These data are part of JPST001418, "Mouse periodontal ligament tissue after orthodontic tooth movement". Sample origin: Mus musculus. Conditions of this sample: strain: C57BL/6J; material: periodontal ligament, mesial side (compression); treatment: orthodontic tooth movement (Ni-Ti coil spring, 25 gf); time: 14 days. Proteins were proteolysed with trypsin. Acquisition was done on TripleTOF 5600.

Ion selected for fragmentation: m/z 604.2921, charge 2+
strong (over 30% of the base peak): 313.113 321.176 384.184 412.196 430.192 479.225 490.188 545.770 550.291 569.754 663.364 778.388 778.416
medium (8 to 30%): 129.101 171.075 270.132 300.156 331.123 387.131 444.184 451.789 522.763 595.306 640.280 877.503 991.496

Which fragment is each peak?
321.176 = y3, 663.364 = y7, 778.388 = y8, 991.496 = y10, 331.123 = b3, 430.192 = b4, 129.101 = y1-18, 313.113 = b3-18, 300.156 = int(DIA)

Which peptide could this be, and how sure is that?
ESNVDIAASSSK
Confidence: very high
Other candidates: none

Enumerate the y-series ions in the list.
y3, y7, y8 and y10.

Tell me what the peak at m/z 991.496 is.
m/z: 991.496 | Ion: y10 | Description: the last 10 residues (NVDIAASSSK), charge 1+

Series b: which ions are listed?
b3 and b4.

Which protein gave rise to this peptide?
Glucose-6-phosphate exchanger SLC37A2 (Slc37a2, Q9WU81), residues 266 to 277.